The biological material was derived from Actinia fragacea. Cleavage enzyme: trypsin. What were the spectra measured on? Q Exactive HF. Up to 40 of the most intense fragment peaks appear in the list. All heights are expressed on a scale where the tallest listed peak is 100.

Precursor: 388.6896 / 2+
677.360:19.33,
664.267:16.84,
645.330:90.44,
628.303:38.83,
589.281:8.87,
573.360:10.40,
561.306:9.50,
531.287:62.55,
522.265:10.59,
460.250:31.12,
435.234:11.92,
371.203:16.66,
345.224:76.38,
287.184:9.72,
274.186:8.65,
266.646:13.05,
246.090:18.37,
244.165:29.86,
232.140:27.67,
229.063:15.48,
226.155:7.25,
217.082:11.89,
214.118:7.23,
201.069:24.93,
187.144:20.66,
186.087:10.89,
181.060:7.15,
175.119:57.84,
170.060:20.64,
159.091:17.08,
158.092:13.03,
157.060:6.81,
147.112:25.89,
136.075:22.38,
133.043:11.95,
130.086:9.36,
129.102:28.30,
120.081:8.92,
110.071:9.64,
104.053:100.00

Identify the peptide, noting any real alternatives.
{"MNADLGR": "99%"}

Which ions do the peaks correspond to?
175.12 -> y1, 232.14 -> y2, 345.22 -> y3, 460.25 -> y4, 531.29 -> y5, 645.33 -> y6, 246.09 -> b2, 158.09 -> y1-NH3, 628.30 -> y6-NH3, 229.06 -> b2-NH3, 186.09 -> int(NA), 104.05 -> immonium M

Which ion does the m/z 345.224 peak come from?
The peak at m/z 345.224 is assigned to y3, which represents the last 3 residues (LGR), charge 1+.